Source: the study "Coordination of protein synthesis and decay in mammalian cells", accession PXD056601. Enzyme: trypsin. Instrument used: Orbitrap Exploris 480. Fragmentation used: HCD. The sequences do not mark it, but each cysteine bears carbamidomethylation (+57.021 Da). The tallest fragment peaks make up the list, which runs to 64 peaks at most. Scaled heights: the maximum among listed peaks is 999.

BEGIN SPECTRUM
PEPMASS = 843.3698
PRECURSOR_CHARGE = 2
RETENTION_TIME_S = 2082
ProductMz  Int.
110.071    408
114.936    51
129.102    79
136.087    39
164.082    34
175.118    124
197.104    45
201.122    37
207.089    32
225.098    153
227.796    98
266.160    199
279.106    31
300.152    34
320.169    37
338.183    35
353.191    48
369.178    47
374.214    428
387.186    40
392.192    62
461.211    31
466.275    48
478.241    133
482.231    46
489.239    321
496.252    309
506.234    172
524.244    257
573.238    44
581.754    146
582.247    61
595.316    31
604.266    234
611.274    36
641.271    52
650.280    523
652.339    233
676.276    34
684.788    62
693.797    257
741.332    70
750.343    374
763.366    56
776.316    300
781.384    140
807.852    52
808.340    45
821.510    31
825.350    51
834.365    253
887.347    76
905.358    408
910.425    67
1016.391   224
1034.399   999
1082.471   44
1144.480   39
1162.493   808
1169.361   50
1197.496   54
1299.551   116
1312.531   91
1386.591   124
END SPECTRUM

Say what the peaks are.
175.118 y1, 374.214 y3, 489.239 y4, 604.266 y5, 776.316 y7, 905.358 y8, 1034.399 y9, 1162.493 y10, 581.754 y10²⁺, 1299.551 y11, 650.280 y11²⁺, 1386.591 y12, 693.797 y12²⁺, 750.343 y13²⁺, 807.852 y14²⁺, 300.152 b3, 387.186 b4, 524.244 b5, 652.339 b6, 781.384 b7, 910.425 b8, 1082.471 b10, 1197.496 b11, 1312.531 b12, 887.347 y8-H2O, 1016.391 y9-H2O, 1144.480 y10-H2O, 573.238 y10-NH3²⁺, 641.271 y11-H2O²⁺, 684.788 y12-H2O²⁺, 741.332 y13-H2O²⁺, 369.178 b4-H2O, 506.234 b5-H2O, 763.366 b7-H2O, 496.252 a5, 834.365 precursor-H2O²⁺, 197.104 SH-CO internal, 201.122 LS internal, 207.089 SH-H2O internal, 225.098 SH internal, 266.160 HK internal, 320.169 LSH-H2O internal, 338.183 LSH internal, 353.191 SHK internal, 466.275 LSHK internal, 110.071 immonium H

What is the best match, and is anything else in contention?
{"ADLSHKEEGDDDQAR": "99%"}

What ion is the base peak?
m/z 1034.399 corresponds to y9, i.e. the last 9 residues (EEGDDDQAR), charge 1+.

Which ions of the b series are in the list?
b3, b4, b5, b6, b7, b8, b10, b11 and b12.

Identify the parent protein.
WD repeat and HMG-box DNA-binding protein 1 (Wdhd1, P59328), residues 385 to 399.